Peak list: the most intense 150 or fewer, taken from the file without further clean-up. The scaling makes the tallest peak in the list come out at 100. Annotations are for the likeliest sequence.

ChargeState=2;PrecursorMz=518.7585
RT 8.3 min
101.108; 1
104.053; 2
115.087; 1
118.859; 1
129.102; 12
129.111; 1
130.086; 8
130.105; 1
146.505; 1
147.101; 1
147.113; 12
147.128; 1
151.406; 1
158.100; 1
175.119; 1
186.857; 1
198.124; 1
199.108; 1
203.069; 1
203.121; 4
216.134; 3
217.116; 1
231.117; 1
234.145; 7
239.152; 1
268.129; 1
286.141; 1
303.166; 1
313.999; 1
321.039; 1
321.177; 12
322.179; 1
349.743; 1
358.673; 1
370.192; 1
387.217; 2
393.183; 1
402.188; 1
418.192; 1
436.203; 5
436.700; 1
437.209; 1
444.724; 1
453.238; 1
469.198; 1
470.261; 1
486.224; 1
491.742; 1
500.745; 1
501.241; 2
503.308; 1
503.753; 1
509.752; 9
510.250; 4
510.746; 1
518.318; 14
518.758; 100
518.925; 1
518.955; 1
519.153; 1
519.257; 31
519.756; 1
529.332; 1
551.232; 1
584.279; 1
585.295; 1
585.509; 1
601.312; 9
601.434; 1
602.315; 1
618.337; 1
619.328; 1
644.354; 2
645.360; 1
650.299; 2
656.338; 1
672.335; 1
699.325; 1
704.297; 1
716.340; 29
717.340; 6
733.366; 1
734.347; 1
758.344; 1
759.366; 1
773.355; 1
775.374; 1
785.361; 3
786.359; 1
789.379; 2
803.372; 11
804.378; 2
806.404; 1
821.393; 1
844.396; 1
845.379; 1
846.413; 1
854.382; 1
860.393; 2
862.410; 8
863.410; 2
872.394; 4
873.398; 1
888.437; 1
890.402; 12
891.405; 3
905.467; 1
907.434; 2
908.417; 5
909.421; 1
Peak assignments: 147.113 is y1 +K; 234.145 is y2 +S; 321.177 is y3 +S; 436.203 is y4 +D; 551.232 is y5 +D; 650.299 is y6 +V; 806.404 is y7 +R; 905.467 is y8 +V; 453.238 is y8^2; 231.117 is b2 +MV; 387.217 is b3 +R; 601.312 is b5 +VD; 716.340 is b6 +D; 358.673 is b6^2; 803.372 is b7 +S; 402.188 is b7^2; 890.402 is b8 +S; 129.102 is y1-H2O; 130.086 is y1-NH3; 216.134 is y2-H2O; 217.116 is y2-NH3; 303.166 is y3-H2O; 418.192 is y4-H2O; 789.379 is y7-NH3; 888.437 is y8-NH3; 444.724 is y8-NH3^2; 370.192 is b3-NH3; 785.361 is b7-H2O; 393.183 is b7-H2O^2; 872.394 is b8-H2O; 436.700 is b8-H2O^2; 203.121 is a2; 775.374 is a7; 862.410 is a8; 509.752 is precursor-H2O^2; 518.758 is precursor^2; 101.108 is Imm-K; 104.053 is Imm-M; 130.105 is y1-H2O M+1; 322.179 is y3 M+1; 437.209 is y4 M+1; 510.250 is precursor-H2O^2 M+1; 602.315 is b5 M+1; 717.340 is b6 M+1; 786.359 is b7-H2O M+1; 804.378 is b7 M+1; 863.410 is a8 M+1; 873.398 is b8-H2O M+1; 891.405 is b8 M+1
Candidate: MVRVDDSSK
Confidence: almost certain
Explained intensity: 78%
Protein: Verru_Chthon cassette protein A (Amuc_0172, B2ULX2)
Position in protein: 196-204
Observed mass: 1035.502 Da
Order not fixed by the main ion series: none

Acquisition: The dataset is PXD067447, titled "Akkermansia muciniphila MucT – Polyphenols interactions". The sample was taken from Akkermansia muciniphila ATCC BAA-835. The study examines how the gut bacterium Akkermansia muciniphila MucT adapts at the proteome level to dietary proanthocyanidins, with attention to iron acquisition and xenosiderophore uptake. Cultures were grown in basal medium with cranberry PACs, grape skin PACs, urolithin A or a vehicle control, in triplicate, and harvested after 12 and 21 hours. The sample: strain: MucT (ATCC BAA-835); material: cells; medium: basal medium; treatment: vehicle control; time: 21 h. enzyme=trypsin. Run on Orbitrap Exploris 480, fragmented with HCD.